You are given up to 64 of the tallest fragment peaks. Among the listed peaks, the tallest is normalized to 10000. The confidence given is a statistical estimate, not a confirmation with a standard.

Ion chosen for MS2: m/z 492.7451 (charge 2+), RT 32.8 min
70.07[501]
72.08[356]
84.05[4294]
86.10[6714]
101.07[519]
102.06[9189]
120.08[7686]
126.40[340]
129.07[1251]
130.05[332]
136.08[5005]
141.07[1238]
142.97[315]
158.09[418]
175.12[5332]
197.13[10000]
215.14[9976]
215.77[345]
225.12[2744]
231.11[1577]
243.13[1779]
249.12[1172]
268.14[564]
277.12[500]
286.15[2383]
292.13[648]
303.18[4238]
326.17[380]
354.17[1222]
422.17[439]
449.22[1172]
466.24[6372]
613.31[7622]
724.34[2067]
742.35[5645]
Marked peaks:
175.12 → y(1) +R
303.18 → y(2) +Q
466.24 → y(3) +Y
613.31 → y(4) +F
742.35 → y(5) +E
243.13 → b(2) +EL
158.09 → y(1)-NH3
286.15 → y(2)-NH3
449.22 → y(3)-NH3
225.12 → b(2)-H2O
354.17 → b(3)-H2O
102.06 → a(1)
215.14 → a(2)
249.12 → int EF-CO
277.12 → int EF
292.13 → int YQ
84.05 → immonium E-H2O
86.10 → immonium L/I
101.07 → immonium Q
120.08 → immonium F
136.08 → immonium Y
ID: ELEFYQR
P(correct): 99%
Chemical formula: C45H65N11O14
Calculated monoisotopic mass: 983.4712 Da
Error: +4.5 ppm
Matched intensity: 81%
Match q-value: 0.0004
Source protein: Small ribosomal subunit protein eS8 (rps8, Q54E24)

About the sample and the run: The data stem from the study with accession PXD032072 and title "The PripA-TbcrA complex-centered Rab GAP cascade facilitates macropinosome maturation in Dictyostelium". Organism(s): Dictyostelium discoideum. The study identifies the PripA-TbcrA complex acting as a Rab GAP cascade during macropinosome maturation in Dictyostelium. Proteins bound to PripA-GFP were pulled down with anti-GFP beads, separated by SDS-PAGE, and each lane was cut into three slices for LC-MS/MS. Proteolysis: trypsin. MS instrument: Q Exactive | fragmentation: HCD.